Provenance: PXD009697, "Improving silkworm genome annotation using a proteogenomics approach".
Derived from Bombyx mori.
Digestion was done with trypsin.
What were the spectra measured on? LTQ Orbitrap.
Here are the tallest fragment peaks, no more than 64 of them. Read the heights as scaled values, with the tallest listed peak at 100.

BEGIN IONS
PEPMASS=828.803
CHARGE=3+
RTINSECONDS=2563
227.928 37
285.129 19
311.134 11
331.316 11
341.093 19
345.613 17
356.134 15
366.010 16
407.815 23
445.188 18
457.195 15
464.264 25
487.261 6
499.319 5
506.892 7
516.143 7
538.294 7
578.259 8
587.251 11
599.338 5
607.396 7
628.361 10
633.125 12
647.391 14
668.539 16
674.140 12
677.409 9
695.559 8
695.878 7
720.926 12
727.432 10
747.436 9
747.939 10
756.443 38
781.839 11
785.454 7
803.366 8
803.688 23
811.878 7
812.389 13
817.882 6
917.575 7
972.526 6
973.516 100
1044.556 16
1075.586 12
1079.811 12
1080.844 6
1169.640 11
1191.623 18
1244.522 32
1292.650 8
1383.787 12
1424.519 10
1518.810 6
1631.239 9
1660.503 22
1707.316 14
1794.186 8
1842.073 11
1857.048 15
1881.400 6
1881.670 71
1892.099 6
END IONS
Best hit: unknown
Neutral mass: 2483.387 Da